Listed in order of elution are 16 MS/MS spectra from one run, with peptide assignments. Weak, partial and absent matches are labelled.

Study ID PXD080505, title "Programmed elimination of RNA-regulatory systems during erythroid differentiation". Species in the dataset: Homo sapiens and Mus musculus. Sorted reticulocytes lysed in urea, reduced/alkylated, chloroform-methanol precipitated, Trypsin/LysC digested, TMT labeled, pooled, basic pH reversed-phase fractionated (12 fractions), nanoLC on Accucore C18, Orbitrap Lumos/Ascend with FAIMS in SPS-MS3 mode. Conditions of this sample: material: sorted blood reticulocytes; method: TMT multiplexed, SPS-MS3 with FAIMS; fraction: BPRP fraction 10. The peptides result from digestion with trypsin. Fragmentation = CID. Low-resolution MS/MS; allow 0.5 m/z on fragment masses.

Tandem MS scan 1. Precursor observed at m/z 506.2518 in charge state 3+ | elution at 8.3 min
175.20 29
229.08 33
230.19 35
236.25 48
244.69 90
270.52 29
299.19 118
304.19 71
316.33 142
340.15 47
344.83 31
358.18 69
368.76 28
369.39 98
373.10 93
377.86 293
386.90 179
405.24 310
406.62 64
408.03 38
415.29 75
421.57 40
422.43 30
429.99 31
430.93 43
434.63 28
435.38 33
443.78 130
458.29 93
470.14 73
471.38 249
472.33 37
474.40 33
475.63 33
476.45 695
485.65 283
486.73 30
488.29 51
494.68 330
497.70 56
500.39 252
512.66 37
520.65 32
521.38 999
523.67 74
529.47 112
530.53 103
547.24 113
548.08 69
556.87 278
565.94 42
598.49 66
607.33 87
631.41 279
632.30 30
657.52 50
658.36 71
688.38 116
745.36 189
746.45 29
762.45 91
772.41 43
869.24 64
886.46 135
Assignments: y1 = 175.20, y2 = 304.19, y3 = 405.24, y4 = 476.45, y5 = 547.24, y7 = 772.41, y7 2+ = 386.90, y8 2+ = 415.29, y9 = 886.46, y9 2+ = 443.78, b1 = 358.18, b2 = 471.38, b3 = 631.41, b3 2+ = 316.33, b4 = 688.38, b5 = 745.36, b7 2+ = 485.65, b8 2+ = 521.38, b9 2+ = 556.87, b10 2+ = 607.33, y4-H2O = 458.29, y6-NH3 = 658.36, y7-H2O 2+ = 377.86, precursor-H2O 3+ = 500.39, b2 isotope = 472.33, b3 isotope = 632.30, b5 isotope = 746.45
Sequence: (+229.16)-QLC(+57.02)GGN(-17.03)QAATER [low, 55%] / (+229.16)-QLC(+57.02)GGNQ(-17.03)AATER [very low, 15%]
The fragments leave the site open.

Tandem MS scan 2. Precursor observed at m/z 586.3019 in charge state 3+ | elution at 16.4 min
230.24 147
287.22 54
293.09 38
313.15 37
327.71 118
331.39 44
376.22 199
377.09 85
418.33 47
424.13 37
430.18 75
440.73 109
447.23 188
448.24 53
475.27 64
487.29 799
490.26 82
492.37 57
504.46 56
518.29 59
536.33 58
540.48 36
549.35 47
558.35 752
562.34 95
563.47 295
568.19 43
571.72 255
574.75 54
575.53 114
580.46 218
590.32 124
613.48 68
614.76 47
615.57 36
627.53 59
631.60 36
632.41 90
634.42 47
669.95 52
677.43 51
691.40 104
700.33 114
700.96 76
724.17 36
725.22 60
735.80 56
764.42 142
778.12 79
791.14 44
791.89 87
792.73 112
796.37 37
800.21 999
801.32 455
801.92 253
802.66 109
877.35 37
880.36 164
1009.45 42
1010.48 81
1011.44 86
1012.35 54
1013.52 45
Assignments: y1 = 376.22, y2 = 504.46, y3 = 632.41, y5 = 880.36, y5 2+ = 440.73, y6 2+ = 490.26, y11 2+ = 735.80, b1 = 287.22, b2 = 418.33, b3 = 475.27, b4 = 590.32, b5 = 677.43, b7 = 877.35, b9 2+ = 563.47, b11 2+ = 691.40, y8-H2O 2+ = 575.53, a3 = 447.23, a4 = 562.34, y2-NH3 or b8 2+ = 487.29, precursor-H2O 3+ = 580.46
Sequence: (+229.16)-GMGDSTVPEQQK(+229.16) plus a sodium ion in place of a proton (+21.982 Da), site not determined [high, 90%]
From protein: Carnitine O-acetyltransferase (Crat, P47934)

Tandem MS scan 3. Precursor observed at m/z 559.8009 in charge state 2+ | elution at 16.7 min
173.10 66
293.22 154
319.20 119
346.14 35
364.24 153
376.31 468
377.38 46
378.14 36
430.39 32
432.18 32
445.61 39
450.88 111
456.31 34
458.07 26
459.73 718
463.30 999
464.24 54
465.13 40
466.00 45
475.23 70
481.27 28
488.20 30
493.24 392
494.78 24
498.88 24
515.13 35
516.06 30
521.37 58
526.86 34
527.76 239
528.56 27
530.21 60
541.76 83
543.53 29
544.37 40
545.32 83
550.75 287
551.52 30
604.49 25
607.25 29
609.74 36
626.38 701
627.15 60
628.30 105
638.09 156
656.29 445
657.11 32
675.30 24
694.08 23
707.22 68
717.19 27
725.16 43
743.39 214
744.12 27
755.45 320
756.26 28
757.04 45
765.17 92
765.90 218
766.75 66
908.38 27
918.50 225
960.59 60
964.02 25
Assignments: y1 = 376.31, y2 = 463.30, y3 = 626.38, y4 = 755.45, y5 = 918.50, y5 2+ = 459.73, b3 = 364.24, b4 = 493.24, b5 = 656.29, b6 = 743.39, y5-H2O 2+ = 450.88, b3-H2O = 346.14, b4-H2O = 475.23, a2 = 173.10, a5 = 628.30, precursor-H2O 2+ = 550.75, y1 isotope = 377.38, y2 isotope = 464.24, b5 isotope = 657.11, y4 isotope = 756.26
Sequence: SLYEYSK(+229.16) [very high, 99%]
Error: +1.3 ppm
From protein: Diacylglycerol lipase-beta (Daglb, Q91WC9)
Order taken from the database: S1-L2

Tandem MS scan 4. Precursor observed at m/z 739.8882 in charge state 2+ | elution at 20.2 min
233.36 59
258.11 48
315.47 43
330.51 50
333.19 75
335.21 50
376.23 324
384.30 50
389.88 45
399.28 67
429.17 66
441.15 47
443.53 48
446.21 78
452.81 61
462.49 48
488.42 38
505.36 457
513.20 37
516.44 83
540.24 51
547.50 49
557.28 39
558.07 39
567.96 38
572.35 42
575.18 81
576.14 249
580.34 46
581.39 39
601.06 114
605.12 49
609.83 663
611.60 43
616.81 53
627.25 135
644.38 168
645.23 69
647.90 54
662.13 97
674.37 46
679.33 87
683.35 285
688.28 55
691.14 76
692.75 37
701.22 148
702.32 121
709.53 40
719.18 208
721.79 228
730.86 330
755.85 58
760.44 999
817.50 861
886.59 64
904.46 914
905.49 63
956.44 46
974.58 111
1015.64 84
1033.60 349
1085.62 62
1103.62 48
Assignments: y1 = 376.23, y2 = 505.36, y3 = 576.14, y5 = 760.44, y6 = 817.50, y7 = 904.46, y8 = 1033.60, y10 2+ = 609.83, y11 2+ = 683.35, b4 = 446.21, b5 = 575.18, b6 = 662.13, b7 = 719.18, b10 = 974.58, b11 = 1103.62, y8-H2O = 1015.64, y10-H2O 2+ = 601.06, b4-NH3 = 429.17, b5-H2O = 557.28, b6-H2O = 644.38, b7-H2O = 701.22, b10-H2O = 956.44, precursor-H2O 2+ = 730.86, y7 isotope = 905.49
Sequence: LFGQESGPSAEK(+229.16) [very high, 99%]
Error: +0.2 ppm
Order taken from the database: G3-Q4, P8-S9

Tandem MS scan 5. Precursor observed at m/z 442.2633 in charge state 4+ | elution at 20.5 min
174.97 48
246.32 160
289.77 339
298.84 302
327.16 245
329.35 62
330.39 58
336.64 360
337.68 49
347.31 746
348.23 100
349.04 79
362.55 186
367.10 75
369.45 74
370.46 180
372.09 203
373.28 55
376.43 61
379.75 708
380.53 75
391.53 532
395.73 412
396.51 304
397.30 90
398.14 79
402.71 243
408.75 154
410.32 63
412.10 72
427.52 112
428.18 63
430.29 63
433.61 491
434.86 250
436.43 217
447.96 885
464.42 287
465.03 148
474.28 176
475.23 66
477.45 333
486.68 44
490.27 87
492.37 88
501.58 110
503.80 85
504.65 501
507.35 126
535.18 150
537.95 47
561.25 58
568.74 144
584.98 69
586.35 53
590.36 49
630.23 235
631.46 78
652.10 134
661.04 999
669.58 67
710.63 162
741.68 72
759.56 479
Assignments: y2 = 246.32, y3 = 347.31, y5 = 561.25, y6 = 630.23, y7 = 759.56, y11 2+ = 590.36, b3 2+ = 391.53, b4 2+ = 447.96, b5 2+ = 504.65, b8 2+ = 661.04, b9 2+ = 710.63, b9 3+ = 474.28, y3-H2O = 329.35, b8-H2O 2+ = 652.10, b6 3+ or y7 2+ = 379.75
Sequence: (+229.16)-K(+229.16)HGLLES(-18.01)DVTAR [moderate, 70%] / (+229.16)-K(+229.16)HGLLESD(-18.01)VTAR [very low, 15%]
The fragments leave the site open.
From protein: Spectrin alpha chain, erythrocytic 1 (Spta1, P08032)

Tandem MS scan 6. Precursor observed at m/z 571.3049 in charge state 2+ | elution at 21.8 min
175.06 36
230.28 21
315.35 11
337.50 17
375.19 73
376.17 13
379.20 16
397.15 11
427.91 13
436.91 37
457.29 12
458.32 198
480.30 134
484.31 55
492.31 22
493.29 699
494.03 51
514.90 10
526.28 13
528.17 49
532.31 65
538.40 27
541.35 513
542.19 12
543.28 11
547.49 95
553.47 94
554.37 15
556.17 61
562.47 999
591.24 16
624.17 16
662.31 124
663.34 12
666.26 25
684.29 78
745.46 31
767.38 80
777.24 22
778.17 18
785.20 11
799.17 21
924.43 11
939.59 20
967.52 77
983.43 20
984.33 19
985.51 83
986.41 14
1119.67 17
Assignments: y1 = 175.06, y3 = 375.19, y6 = 662.31, b2 = 480.30, b5 = 767.38, b7 = 967.52, precursor-H2O 2+ = 562.47, y3 isotope = 376.17, y6 isotope = 663.34
Sequence: (+229.16)-LDASESLR + a sodium ion in place of a proton (+21.982 Da) (site open) [high, 90%]

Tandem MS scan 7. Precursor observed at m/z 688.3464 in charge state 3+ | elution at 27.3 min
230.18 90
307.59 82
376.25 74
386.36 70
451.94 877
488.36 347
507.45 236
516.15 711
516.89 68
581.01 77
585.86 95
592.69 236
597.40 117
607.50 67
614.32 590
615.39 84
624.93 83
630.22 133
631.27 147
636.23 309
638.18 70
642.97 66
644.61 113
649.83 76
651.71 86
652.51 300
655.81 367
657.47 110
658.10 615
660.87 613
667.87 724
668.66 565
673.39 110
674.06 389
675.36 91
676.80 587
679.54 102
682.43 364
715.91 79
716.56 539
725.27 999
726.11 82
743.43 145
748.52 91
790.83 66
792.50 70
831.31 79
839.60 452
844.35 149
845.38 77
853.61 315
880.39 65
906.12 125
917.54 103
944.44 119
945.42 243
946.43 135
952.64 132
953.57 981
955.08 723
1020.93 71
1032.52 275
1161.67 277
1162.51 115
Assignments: y1 = 376.25, y6 = 880.39, y7 2+ = 516.15, y8 2+ = 581.01, y9 2+ = 660.87, y10 2+ = 725.27, y12 2+ = 839.60, b1 = 386.36, b3 = 614.32, b3 2+ = 307.59, b4 = 743.43, b6 = 1032.52, b7 2+ = 592.69, b12 2+ = 844.35, y5-NH3 = 792.50, b3-NH3 = 597.40, precursor-H2O 3+ = 682.43, b3 isotope = 615.39
Sequence: (+229.16)-RLDEC(+57.02)EEAFQGTK(+229.16) plus a sodium ion in place of a proton (+21.982 Da), site not determined [high, 90%]
From protein: Proteasome activator complex subunit 3 (PSME3, P61289)

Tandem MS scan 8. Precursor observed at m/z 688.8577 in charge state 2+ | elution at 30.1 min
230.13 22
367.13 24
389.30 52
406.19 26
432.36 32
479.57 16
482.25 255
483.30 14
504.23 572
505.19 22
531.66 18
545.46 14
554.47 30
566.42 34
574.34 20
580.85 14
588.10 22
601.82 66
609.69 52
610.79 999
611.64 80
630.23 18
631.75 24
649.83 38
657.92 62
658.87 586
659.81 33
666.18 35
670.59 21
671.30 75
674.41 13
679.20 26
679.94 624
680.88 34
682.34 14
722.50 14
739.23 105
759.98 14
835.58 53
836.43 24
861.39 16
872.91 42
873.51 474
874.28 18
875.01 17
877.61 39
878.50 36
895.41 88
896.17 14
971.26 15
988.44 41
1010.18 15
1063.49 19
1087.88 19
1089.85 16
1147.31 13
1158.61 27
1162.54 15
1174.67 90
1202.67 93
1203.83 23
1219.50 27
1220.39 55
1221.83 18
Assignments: y4 = 566.42, y7 = 873.51, b1 = 367.13, b2 = 504.23, b8 = 1202.67, a8 = 1174.67, precursor-H2O 2+ = 679.94, b2 isotope = 505.19, b8 isotope = 1203.83
Sequence: (+229.16)-HDLGHFMLR, carrying a sodium ion in place of a proton (+21.982 Da) at an undetermined site [high, 90%]

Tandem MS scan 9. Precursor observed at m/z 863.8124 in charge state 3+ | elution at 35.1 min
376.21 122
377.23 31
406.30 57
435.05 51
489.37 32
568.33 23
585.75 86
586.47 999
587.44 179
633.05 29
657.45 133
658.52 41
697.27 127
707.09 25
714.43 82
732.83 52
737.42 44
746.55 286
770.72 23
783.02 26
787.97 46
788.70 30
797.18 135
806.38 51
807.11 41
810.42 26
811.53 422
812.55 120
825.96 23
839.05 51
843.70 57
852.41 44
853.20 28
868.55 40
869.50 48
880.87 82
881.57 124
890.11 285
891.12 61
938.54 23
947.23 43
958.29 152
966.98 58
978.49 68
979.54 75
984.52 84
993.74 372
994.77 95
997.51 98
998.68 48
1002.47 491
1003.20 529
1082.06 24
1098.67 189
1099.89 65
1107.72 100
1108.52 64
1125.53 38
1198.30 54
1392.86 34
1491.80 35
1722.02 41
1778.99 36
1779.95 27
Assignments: y1 = 376.21, y2 = 489.37, y3 = 586.47, y4 = 657.45, y5 = 714.43, y6 = 811.53, y6 2+ = 406.30, y7 = 868.55, y8 = 997.51, y9 = 1098.67, y12 2+ = 707.09, y14 2+ = 806.38, y17 2+ = 947.23, b10 = 978.49, b13 2+ = 633.05, b15 = 1491.80, b15 2+ = 746.55, b16 2+ = 797.18, b18 2+ = 890.11, b20 2+ = 966.98, b21 2+ = 1002.47, b23 2+ = 1107.72, y3-H2O = 568.33, y8-H2O = 979.54, b15-H2O 2+ = 737.42, b16-H2O 2+ = 787.97, b17-H2O 2+ = 852.41, b18-H2O 2+ = 880.87, b21-H2O 2+ = 993.74, b7 or b14 2+ = 697.27, b20-H2O 2+ or b20-NH3 2+ = 958.29, y1 isotope = 377.23, y3 isotope = 587.44, y4 isotope = 658.52, y6 isotope = 812.55, y8 isotope = 998.68
Sequence: SPRPTSAPAIAQSQVTEGPGAPIK(+229.16) [very high, 99%]
Error: +1.1 ppm
From protein: Protein 4.1 (Epb41, P48193)
Order taken from the database: S1-A7, P8-I10, A11-Q12, Q14-V15

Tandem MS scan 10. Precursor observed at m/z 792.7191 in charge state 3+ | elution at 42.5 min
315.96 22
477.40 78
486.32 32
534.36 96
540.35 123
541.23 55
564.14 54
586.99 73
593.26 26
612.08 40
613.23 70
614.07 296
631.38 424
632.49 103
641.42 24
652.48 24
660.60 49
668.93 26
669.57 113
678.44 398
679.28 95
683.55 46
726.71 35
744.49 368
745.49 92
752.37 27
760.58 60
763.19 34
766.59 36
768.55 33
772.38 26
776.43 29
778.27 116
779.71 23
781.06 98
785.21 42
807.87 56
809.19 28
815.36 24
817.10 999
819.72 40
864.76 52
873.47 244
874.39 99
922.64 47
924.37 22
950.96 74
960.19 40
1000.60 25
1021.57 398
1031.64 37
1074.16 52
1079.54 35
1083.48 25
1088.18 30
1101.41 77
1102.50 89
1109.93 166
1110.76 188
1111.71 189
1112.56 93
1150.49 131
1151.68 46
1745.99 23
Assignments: -
Sequence: no peptide assigned

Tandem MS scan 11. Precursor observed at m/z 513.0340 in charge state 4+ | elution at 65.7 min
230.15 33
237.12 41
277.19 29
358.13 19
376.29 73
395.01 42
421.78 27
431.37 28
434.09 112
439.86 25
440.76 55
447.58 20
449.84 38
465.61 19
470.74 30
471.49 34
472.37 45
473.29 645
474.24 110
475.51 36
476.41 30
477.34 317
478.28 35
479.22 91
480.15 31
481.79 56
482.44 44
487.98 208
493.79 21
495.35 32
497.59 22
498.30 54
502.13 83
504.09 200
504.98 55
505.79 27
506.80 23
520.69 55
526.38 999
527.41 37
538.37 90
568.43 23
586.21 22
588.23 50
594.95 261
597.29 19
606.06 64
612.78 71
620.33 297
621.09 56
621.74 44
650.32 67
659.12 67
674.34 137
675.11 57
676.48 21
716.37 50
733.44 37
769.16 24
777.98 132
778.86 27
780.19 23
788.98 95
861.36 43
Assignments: -
Sequence: no reliable match

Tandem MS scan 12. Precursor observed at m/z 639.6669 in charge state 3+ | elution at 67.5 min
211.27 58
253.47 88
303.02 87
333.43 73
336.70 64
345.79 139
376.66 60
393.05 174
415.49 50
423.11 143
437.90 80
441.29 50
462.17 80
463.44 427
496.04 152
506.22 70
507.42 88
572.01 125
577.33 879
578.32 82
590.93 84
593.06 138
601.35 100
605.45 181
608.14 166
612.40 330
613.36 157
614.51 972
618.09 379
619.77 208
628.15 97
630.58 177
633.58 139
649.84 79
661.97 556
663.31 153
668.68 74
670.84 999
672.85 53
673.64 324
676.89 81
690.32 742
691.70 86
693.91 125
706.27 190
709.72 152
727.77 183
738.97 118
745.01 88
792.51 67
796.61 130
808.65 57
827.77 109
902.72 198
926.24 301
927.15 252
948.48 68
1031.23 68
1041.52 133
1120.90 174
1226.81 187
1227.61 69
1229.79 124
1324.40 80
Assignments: y3 = 577.33, y4 = 690.32, y4 2+ = 345.79, y6 2+ = 496.04, y9 = 1324.40, y9 2+ = 663.31, y10 2+ = 706.27, b1 = 393.05, b2 = 506.22, b3 = 593.06, b6 = 926.24, b7 = 1041.52, b8 2+ = 614.51, b9 2+ = 670.84, b10 2+ = 727.77, b9-H2O 2+ = 661.97, y2 or b6 2+ = 463.44, y8 2+ or b8-H2O 2+ = 605.45, precursor-H2O 3+ = 633.58, y3 isotope = 578.32
Sequence: (+229.16)-YISDSMN(+0.98)WLNSK(+229.16) [moderate, 75%]

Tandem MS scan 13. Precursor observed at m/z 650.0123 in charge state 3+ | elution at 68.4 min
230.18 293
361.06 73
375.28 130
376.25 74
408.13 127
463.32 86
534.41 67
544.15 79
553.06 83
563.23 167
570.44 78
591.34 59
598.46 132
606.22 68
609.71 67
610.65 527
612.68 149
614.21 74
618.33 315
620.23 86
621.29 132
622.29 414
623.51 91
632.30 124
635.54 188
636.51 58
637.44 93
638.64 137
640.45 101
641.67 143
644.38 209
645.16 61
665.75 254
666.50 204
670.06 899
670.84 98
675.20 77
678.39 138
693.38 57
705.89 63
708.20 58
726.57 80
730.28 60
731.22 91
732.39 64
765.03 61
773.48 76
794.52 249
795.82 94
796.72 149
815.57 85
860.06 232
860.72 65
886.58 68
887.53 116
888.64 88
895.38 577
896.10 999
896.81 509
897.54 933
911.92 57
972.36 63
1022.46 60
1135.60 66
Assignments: y2 = 463.32, y3 = 610.65, y7 2+ = 553.06, y9 2+ = 665.75, y11 2+ = 794.52, b1 = 361.06, b3 = 618.33, b4 = 731.22, b6 = 972.36, b9 2+ = 670.06, precursor-H2O 3+ = 644.38
Sequence: (+229.16)-MQELLQTQDFSK(+229.16), carrying a sodium ion in place of a proton (+21.982 Da) at an undetermined site [low, 40%]

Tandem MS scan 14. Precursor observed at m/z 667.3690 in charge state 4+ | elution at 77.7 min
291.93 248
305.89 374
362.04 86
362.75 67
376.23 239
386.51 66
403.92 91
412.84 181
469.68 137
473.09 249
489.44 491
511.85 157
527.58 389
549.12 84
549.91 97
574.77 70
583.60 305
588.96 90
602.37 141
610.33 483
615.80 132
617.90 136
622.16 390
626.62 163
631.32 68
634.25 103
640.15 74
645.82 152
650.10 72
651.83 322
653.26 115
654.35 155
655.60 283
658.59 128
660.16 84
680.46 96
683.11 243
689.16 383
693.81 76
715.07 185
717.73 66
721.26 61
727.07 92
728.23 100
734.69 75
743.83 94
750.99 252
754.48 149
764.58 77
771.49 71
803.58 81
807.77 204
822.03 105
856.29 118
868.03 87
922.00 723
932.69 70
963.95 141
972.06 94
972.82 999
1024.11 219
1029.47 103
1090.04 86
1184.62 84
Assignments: y1 = 376.23, y2 = 489.44, y3 = 602.37, y4 = 689.16, y5 = 803.58, y12 2+ = 807.77, y15 2+ = 922.00, y16 2+ = 972.82, y17 2+ = 1029.47, b3 = 473.09, b4 = 610.33, b4 2+ = 305.89, b6 2+ = 412.84, b8 2+ = 469.68, b9 2+ = 527.58, b10 2+ = 583.60, b12 2+ = 693.81, b16 2+ = 932.69, b19 2+ = 1090.04, b10-H2O 2+ = 574.77, b18-H2O 2+ = 1024.11
Sequence: (+229.16)-VGSHITGGDIYGIVNENSLIK(+229.16) + a sodium ion in place of a proton (+21.982 Da) (site open) [high, 90%]
From protein: V-type proton ATPase catalytic subunit A (Atp6v1a, P50516)

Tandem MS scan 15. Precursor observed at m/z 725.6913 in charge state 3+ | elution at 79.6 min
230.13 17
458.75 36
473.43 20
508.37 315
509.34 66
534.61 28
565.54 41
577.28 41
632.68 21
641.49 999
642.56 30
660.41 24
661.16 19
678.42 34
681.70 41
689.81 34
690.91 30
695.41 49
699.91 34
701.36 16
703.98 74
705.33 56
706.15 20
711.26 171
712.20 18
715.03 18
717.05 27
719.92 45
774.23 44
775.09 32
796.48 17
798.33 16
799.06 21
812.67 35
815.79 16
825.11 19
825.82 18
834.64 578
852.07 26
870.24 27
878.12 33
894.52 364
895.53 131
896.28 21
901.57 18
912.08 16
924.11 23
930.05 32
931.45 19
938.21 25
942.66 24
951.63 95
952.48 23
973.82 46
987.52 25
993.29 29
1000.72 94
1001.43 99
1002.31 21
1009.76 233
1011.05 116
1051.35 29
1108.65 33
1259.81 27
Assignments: y4 = 508.37, y10 2+ = 641.49, y15 2+ = 930.05, b3 = 577.28, b4 = 678.42, b6 = 894.52, b12 2+ = 834.64, b13 2+ = 878.12, b14 2+ = 951.63, b15 2+ = 1001.43, b4-H2O = 660.41, y4 isotope = 509.34, b6 isotope = 895.53
Sequence: (+229.16)-SFITTDVNPYYDSFVR, carrying a sodium ion in place of a proton (+21.982 Da) at an undetermined site [low, 40%]

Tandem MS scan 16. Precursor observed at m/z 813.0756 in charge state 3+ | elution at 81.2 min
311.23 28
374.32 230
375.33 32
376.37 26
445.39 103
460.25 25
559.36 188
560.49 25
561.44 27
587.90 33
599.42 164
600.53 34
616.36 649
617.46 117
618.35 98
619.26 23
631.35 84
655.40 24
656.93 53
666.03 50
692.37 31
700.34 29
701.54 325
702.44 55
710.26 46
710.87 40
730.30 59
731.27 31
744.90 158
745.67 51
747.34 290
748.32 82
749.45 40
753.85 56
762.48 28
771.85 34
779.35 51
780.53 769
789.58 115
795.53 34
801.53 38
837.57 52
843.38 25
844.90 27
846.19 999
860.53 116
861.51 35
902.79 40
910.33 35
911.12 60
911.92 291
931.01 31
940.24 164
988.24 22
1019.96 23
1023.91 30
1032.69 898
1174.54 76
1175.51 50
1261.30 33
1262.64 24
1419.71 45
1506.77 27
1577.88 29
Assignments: -
Sequence: no reliable match